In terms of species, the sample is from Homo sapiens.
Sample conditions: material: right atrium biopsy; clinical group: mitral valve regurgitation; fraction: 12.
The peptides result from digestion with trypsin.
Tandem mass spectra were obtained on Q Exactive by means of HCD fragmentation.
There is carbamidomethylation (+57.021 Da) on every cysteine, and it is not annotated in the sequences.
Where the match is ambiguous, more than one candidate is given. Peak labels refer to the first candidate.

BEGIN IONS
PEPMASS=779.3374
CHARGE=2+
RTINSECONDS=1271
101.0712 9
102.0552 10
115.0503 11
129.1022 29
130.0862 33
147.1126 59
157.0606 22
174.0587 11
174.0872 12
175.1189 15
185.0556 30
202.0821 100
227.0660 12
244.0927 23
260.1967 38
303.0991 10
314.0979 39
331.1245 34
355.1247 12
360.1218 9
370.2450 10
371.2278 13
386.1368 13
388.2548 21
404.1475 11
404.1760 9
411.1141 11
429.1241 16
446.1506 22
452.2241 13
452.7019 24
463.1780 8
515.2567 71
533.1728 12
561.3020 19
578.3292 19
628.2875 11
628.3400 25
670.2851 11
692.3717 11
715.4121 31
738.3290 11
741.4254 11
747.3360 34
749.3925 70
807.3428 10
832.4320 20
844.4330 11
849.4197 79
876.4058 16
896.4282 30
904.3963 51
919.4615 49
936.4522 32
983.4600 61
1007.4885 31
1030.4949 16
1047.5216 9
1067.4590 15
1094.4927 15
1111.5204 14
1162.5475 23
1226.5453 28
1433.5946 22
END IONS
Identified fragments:
Imm-E: 102.06
b1: 174.06
y1: 175.12
b2: 303.10
b3-H2O: 386.14
b3: 404.15
y3: 452.22
b4-H2O: 533.17
y11++: 628.29
prec-CH4SO++: 747.34
y7: 849.42
y8: 936.45
y9: 1007.49
Hits:
1. [Acetyl]-METM[Oxidation]ASPGKDNYR: 0.99
PTMs: acetylation on the N-terminus and oxidation on M4
Share of listed intensity explained: 18%
Cleavages seen: 8 of 12
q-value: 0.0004
Protein match: Importin subunit alpha-7 (KPNA6, O60684)
Protein positions: 1-13
Order not fixed by the main ion series: P7-D10, N11-Y12